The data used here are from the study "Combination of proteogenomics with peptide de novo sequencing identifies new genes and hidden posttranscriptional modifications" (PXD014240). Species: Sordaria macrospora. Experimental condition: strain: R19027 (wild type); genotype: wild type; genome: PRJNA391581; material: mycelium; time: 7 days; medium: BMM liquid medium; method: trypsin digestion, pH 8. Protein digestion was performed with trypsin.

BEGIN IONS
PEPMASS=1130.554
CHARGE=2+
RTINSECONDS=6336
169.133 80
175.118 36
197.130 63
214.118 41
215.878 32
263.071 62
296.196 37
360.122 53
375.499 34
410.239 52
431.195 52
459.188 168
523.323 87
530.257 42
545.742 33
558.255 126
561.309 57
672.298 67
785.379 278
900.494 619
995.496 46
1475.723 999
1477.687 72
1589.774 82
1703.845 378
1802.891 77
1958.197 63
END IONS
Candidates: {"M(+15.99)DPVVNLPSEFDPLEC(+57.02)ILR": "almost certain, 99%"}
Formula: C99H158N24O32S2 | Share of listed intensity explained: 73% | Backbone bonds with an ion: 9 of 18 | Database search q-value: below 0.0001 | Source protein: Indoleamine 2,3-dioxygenase (SMACR_08377, A0A8S8ZL20) | Residues: 43-61 | Neutral mass: 2259.093 Da
Peaks accounted for: 1475.723 y12, 900.494 y7, 785.379 b7, 459.188 b4, 558.255 b5, 523.323 internal-PVVNL, 672.298 b6, 263.071 b2, 561.309 y4, 360.122 b3, 410.239 internal-PVVN, 431.195 a4, 214.118 internal-VN, 296.196 internal-PVV, 175.118 y1